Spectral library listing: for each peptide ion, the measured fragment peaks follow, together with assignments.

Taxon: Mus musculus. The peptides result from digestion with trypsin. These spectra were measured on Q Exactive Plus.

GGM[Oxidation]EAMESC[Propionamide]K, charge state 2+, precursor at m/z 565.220
79.6536 [9];
80.6510 [9];
84.0447 [34] [imm. E-H2O];
84.0811 [61] [imm. K-NH3];
85.3535 [9];
86.0966 [43];
87.0554 [15] [a2];
88.0396 [9];
101.0711 [11];
102.0548 [32] [imm. E];
104.0529 [16] [imm. M];
105.3293 [10];
110.0713 [21];
120.0477 [19];
123.4711 [8];
129.1019 [100] [y1-H2O];
130.0856 [20] [y1-NH3];
133.0604 [20];
136.0750 [12];
137.2792 [9];
141.0651 [15];
147.0580 [15];
147.1123 [56] [y1];
157.9477 [9];
169.6695 [8];
175.0712 [10];
175.1185 [58];
185.0915 [10];
197.1281 [36];
219.4211 [11];
226.1185 [9];
232.1075 [9];
259.0744 [12] [internal M[Oxidation]E-H2O];
262.0840 [69] [b3];
277.0845 [20] [internal M[Oxidation]E];
283.0341 [9];
309.1179 [12];
321.1579 [61] [y2];
327.1283 [10] [b4-CH4SO];
391.1295 [12] [b4];
398.1673 [31] [b5-CH4SO];
406.8354 [11];
408.1895 [66] [y3];
476.2001 [13];
490.1830 [12];
501.2417 [37];
502.2773 [34];
515.7266 [32];
519.2162 [13] [y4-H2O];
533.2152 [16];
537.2329 [57] [y4];
556.2733 [15];
668.2758 [93] [y5];
739.3126 [79] [y6];
740.3034 [11];
757.3575 [15];
818.4017 [11];
850.3443 [17] [y7-H2O];
868.3543 [47] [y7];
1042.4333 [11]
Est. probability: 90%

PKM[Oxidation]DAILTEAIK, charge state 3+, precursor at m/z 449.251
101.0710 [7];
102.0550 [3] [imm. E];
110.0711 [7];
112.0870 [3];
120.0808 [35];
127.0864 [7];
129.1023 [21] [y1-H2O];
130.0861 [13] [y1-NH3];
136.0753 [9];
147.1124 [19] [y1];
157.1329 [3];
166.0860 [3];
169.0969 [20];
175.1185 [22];
186.1235 [10];
187.1072 [8];
197.0910 [19];
214.1180 [42];
215.1382 [6];
221.1274 [9];
231.0971 [10];
234.1215 [10];
244.6116 [6] [b4^2];
249.1243 [5];
260.1962 [9] [y2];
262.1175 [3];
266.1329 [9];
272.1342 [8];
278.6430 [18];
280.1297 [3] [b5^2];
289.1602 [7];
290.6760 [8];
302.1341 [19];
314.1612 [10];
316.1639 [3];
322.6743 [33];
331.2336 [13] [y3];
334.1043 [3];
382.6699 [5];
397.2083 [3];
415.2189 [14];
417.2139 [6];
419.2023 [6];
431.2361 [8];
436.2300 [41];
460.2751 [11] [y4];
462.1980 [3];
488.2190 [3] [b4];
495.2519 [6] [b5-CH4SO];
537.2766 [61];
544.3187 [6];
559.2534 [19] [b5];
561.3224 [43] [y5];
608.3424 [11] [b6-CH4SO];
650.3458 [3];
657.3169 [8];
666.3351 [8];
667.3142 [6];
672.3350 [16] [b6];
674.4078 [30] [y6];
684.3452 [100];
763.3431 [5];
781.3588 [24];
798.3865 [61]
Est. probability: 98%